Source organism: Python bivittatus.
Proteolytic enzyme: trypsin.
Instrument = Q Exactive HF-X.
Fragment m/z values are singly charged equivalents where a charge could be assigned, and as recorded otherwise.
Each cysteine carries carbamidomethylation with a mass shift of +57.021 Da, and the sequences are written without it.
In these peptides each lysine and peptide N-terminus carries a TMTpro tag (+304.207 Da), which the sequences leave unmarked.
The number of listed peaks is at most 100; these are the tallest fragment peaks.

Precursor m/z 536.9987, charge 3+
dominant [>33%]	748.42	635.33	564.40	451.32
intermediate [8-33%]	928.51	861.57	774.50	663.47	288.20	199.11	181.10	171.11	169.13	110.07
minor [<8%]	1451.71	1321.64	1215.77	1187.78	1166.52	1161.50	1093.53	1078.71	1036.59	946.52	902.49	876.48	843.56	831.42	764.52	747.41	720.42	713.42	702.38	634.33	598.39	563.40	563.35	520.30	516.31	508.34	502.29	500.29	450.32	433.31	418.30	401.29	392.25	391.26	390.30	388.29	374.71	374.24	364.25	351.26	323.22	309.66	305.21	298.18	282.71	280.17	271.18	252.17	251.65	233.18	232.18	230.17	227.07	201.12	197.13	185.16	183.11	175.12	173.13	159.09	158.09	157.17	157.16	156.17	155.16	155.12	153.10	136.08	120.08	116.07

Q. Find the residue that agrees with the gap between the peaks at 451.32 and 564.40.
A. For a gap of 113.08, the match is leucine or isoleucine (L/I), with residue mass 113.08.

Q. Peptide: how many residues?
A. The peptide is 9 residues long.

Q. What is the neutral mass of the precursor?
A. It comes to 1607.974 Da, via (m/z − 1.00728) × 3.

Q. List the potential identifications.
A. SQDLPTVIK
Chance of being right: 0.99

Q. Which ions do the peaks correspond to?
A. 171.11 int. PT-CO | 173.13 int. TV-CO | 181.10 int. PT-H2O | 183.11 int. TV-H2O | 199.11 int. PT | 201.12 int. TV | 280.17 int. PTV-H2O | 282.71 y2^2+ | 298.18 int. PTV | 305.21 cleaved tag | 364.25 a1 | 392.25 b1 | 433.31 y1-H2O | 451.32 y1 | 502.29 b2-H2O | 520.30 b2 | 564.40 y2 | 635.33 b3 | 663.47 y3 | 720.42 a4 | 748.42 b4 | 764.52 y4 | 843.56 y5-H2O | 861.57 y5 | 928.51 b6-H2O | 946.52 b6

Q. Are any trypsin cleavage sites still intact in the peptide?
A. None present.

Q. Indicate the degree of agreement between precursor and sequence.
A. Calculation gives m/z 536.9987, hence an error of -0.1 ppm.

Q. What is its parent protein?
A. Leucyl-cystinyl aminopeptidase (LNPEP, A0A9F2QXR8), residues 921 to 929.